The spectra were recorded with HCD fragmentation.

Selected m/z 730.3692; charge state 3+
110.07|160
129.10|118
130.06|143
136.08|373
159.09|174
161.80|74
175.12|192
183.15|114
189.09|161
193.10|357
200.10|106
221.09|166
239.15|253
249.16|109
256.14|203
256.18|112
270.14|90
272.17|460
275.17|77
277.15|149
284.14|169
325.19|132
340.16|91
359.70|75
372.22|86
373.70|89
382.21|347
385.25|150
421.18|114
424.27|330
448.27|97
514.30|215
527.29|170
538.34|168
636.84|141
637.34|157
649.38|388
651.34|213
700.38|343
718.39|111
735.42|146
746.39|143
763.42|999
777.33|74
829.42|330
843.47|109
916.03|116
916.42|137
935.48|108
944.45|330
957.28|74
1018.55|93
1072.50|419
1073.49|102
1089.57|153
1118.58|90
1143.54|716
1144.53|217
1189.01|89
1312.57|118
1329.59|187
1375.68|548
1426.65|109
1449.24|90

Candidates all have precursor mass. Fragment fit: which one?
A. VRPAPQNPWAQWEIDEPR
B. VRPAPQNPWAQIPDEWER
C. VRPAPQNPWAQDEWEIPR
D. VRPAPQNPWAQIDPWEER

VRPAPQNPWAQDEWEIPR, candidate C. Matched fragment ions of the b and y series: 12 for A, 11 for B, 15 for C and 11 for D.

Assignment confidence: 99%
Assignments: y1 (175.12), y2 (272.17), y3 (385.25), y4 (514.30), y5 (700.38), y6 (829.42), y7 (944.45), y8 (1072.50), y9 (1143.54), b2 (256.18), b4 (424.27), b6 (649.38), b6(2+) (325.19), b7 (763.42), b7(2+) (382.21), b2-NH3 (239.15), b7-NH3 (746.39), b7-NH3(2+) (373.70), internal AQ (200.10), internal PW-CO (256.14), internal PW (284.14), internal PQN (340.16), immonium W (159.09)